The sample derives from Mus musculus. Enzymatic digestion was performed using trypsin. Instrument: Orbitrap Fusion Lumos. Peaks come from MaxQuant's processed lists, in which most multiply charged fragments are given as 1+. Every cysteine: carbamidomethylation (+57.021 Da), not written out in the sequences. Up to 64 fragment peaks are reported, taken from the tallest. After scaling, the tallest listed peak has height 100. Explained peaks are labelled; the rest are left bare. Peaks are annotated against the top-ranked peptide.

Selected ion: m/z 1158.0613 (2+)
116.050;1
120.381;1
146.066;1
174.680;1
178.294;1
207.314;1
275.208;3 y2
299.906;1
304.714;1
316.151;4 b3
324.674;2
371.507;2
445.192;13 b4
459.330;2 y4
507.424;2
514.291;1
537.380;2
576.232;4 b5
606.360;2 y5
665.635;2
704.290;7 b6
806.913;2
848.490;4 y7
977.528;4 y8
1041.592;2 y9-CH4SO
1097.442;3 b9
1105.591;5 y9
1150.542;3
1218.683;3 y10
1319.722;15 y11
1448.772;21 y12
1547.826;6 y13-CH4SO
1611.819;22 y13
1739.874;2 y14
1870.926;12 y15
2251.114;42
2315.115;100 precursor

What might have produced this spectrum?
  SDLEMQYETLQEELM[+15.9949]ALKK (confidence 99%)

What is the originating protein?
Keratin, type I cytoskeletal 9 (KRT9, P35527, Homo sapiens), residues 272 to 290.